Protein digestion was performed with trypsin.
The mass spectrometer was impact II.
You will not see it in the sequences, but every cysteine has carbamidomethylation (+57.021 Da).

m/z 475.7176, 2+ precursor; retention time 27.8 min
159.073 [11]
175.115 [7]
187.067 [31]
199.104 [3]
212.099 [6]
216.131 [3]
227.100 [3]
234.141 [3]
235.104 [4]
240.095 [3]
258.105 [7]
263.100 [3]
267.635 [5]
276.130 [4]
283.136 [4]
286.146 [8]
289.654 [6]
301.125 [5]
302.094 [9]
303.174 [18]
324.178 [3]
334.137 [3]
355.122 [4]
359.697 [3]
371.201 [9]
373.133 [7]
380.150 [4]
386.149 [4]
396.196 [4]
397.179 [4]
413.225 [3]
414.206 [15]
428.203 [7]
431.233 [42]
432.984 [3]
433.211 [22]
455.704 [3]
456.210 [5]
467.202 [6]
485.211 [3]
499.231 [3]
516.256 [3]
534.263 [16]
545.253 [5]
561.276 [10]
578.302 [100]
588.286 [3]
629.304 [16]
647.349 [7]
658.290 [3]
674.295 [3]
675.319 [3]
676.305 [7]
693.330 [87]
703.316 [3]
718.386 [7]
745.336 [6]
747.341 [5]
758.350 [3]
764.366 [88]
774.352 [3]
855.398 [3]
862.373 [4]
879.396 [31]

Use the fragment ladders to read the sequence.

The precursor m/z of 475.7176 at charge 2+ translates to a neutral mass of 949.421 Da.

From the C-terminus, the y series, with water plus one proton (19.018) as its origin:
y1 175.115: +156.097 = R
y2 303.174: +128.059 = Q
y3 431.233: +128.059 = Q
y4 578.302: +147.069 = F
y5 693.330: +115.028 = D
y6 764.366: +71.036 = A
y7 879.396: +115.030 = D
The whole peptide (MH+) lies 71.03 above the last y ion, matching A

b ions, from the N-terminus, starting at a proton (1.007):
b ion 187.067: +186.060 = possibly W, or A + D, or E + G
b ion 258.105: +71.038 = A
b ion 373.133: +115.028 = D

Calculated mass 949.425 Da; matched peptide ADADFQQR.

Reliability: 99%
Peak annotations:
- a2, 159.073
- y1, 175.115
- b2, 187.067
- b3-H2O, 240.095
- b3, 258.105
- internal DF, 263.100
- internal FQ, 276.130
- y2-NH3, 286.146
- y4^2, 289.654
- internal DAD, 302.094
- y2, 303.174
- internal ADF, 334.137
- b4-H2O, 355.122
- b4, 373.133
- y3-H2O, 413.225
- y3-NH3, 414.206
- y3, 431.233
- p-NH3^2, 467.202
- y4-NH3, 561.276
- y4, 578.302
- y5-H2O, 675.319
- y5-NH3, 676.305
- y5, 693.330
- y6-NH3, 747.341
- y6, 764.366
- y7-NH3, 862.373
- y7, 879.396